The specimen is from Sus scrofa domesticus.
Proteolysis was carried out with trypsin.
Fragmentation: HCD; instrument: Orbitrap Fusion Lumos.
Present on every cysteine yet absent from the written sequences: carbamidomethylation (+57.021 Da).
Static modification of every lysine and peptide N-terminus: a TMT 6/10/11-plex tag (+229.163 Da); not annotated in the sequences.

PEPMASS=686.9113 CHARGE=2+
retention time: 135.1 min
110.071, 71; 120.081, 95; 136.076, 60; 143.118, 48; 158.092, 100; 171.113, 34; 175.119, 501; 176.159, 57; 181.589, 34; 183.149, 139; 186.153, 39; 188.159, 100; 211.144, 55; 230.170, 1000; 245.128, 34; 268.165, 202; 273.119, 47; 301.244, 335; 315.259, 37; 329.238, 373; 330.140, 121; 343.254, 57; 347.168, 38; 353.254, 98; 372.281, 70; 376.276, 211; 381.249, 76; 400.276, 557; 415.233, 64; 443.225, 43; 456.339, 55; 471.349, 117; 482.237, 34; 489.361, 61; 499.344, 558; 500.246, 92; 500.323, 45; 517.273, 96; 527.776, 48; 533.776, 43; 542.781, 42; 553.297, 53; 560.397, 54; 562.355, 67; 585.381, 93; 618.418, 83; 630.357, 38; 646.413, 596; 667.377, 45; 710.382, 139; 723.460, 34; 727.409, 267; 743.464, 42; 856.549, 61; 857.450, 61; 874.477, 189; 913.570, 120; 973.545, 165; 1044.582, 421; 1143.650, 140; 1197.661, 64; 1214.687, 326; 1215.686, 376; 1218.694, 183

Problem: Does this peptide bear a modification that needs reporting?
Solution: The answer is no.

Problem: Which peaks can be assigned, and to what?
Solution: y(1) +R (175.119); y(3) +GD (347.168); y(5) +GI (517.273); y(6) +I (630.357); y(7) +P (727.409); y(8) +F (874.477); y(9) +V (973.545); y(10) +A (1044.582); b(1) +V (329.238); b(2) +A (400.276); b(3) +V (499.344); b(4) +F (646.413); b(5) +P (743.464); b(6) +I (856.549); b(7) +G (913.570); y(1)-NH3 (158.092); y(2)-NH3 (273.119); y(3)-NH3 (330.140); y(4)-NH3 (443.225); y(5)-NH3 (500.246); y(7)-NH3 (710.382); y(8)-NH3 (857.450); a(1) (301.244); a(2) (372.281); a(3) (471.349); a(4) (618.418); int AV-CO (143.118); int AV (171.113); int PI-CO (183.149); int PI (211.144); int FP (245.128); int PIG (268.165); int PIGI (381.249); int AVFP (415.233); int PIGIGD (553.297); Imm-F (120.081); tag ion (230.170)

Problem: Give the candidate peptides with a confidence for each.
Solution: VAVFPIGIGDR
Assignment confidence: 99%
Other possibilities: none close

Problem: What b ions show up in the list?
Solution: b1, b2, b3, b4, b5, b6 and b7.

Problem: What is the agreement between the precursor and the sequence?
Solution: The error is +0.2 ppm, given a calculated m/z of 686.9111.

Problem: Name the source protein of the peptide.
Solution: von Willebrand factor (VWF, Q28833), residues 1489 to 1499; number of other genes with the same peptide: 8.